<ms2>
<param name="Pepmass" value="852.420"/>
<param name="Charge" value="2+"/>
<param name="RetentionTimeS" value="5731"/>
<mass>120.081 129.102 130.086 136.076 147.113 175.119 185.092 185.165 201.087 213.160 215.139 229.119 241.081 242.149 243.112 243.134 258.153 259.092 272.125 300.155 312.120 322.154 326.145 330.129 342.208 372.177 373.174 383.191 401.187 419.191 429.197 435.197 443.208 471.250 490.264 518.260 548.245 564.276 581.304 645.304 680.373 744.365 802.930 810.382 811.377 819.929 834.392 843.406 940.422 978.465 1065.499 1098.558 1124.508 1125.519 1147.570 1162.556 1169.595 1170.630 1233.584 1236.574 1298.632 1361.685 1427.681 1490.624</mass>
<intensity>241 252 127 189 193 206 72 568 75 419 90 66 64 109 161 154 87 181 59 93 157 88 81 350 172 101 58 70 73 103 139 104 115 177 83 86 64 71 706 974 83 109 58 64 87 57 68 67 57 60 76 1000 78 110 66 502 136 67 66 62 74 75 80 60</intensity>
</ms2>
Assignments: 120.081 immonium F, 175.119 y1, 185.165 a2, 213.160 b2, 272.125 internal-PSS, 312.120 internal-EEA-H2O, 322.154 y2, 330.129 internal-EEA, 342.208 b3, 372.177 internal-IEE, 419.191 internal-PSSF, 471.250 b4, 518.260 internal-PSSFV, 548.245 y4, 581.304 y5-CH4SO, 645.304 y5, 680.373 y6-CH4SO, 744.365 y6, 843.406 precursor-H2O^2+, 978.465 y8, 1065.499 y9, 1098.558 y10-CH4SO, 1162.556 y10, 1169.595 y11-CH4SO, 1233.584 y11, 1298.632 y12-CH4SO, 1427.681 y13-CH4SO
ID: VIEEAPSSFVPPEM[Oxidation]R
Assignment confidence: confident
Modifications: oxidation on M14 | Molecular formula: C75H118N18O25S | Protein: Propionyl-CoA carboxylase alpha chain, mitochondrial (pcca-1, Q19842) | Position in protein: 285-299

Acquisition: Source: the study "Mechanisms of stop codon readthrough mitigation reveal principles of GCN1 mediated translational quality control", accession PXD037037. Organisms in this study: Caenorhabditis elegans and Homo sapiens. Digestion enzyme: trypsin. The instrument was Q Exactive HF, and the fragmentation method was HCD.